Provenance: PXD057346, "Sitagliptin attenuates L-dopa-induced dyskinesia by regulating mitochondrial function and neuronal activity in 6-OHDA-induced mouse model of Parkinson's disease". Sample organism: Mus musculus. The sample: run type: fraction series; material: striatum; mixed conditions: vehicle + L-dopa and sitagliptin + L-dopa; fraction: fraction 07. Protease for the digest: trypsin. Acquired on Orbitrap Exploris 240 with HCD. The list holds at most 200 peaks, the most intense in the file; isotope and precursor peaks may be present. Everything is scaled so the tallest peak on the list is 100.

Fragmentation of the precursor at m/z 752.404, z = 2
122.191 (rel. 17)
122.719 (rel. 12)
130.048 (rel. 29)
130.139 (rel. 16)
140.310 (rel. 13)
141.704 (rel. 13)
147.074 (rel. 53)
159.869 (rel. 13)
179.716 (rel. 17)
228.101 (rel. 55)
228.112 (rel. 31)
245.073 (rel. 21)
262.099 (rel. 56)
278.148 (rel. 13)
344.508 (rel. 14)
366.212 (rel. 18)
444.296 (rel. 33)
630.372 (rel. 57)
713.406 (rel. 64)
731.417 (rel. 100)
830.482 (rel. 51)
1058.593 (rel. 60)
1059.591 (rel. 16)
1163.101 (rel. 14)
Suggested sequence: [TMT6plex]-TLWTVLDAIDQ (prob. 0.99)
Theoretical neutral mass: 1502.8183 Da | Backbone bonds with an ion: 7 of 10 | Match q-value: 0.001 | Protein's organism: Mus musculus | Precursor neutral mass: 1502.793 Da | Peptide ends: one end was not made by the enzyme
Annotated peaks: 731.417 b4, 713.406 b4-H2O, 1058.593 b7, 630.372 b3, 262.099 y2, 147.074 y1, 830.482 b5, 444.296 b2, 245.073 y2-NH3, 1059.591 b7 13C, 130.139 tag reporter